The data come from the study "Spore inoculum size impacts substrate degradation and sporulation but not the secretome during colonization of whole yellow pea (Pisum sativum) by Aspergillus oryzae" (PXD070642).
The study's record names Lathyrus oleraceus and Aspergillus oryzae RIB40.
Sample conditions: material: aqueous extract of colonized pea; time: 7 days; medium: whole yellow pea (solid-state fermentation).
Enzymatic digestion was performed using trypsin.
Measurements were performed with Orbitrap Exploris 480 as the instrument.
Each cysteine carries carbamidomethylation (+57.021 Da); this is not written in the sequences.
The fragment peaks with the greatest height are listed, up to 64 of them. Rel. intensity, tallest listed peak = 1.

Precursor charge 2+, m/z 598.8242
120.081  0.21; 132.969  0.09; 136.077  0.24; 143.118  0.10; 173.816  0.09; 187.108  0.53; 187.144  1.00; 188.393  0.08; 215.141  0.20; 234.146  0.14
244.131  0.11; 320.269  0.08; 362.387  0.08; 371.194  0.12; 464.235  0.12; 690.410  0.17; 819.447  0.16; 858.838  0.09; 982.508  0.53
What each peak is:
m/z 234.146: y(2) +SK
m/z 464.235: y(4) +TE
m/z 690.410: y(6) +LI
m/z 819.447: y(7) +E
m/z 982.508: y(8) +Y
m/z 215.141: b(2) +TI
m/z 187.144: a(2)
m/z 136.077: Imm-Y
ID: TIYELITESK
Reliability: 0.99
Modifications: none
Calculated mass: 1195.6336 Da
Cleavages seen: 5 of 9
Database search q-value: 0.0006
Organism: Aspergillus oryzae
Precursor neutral mass: 1195.634 Da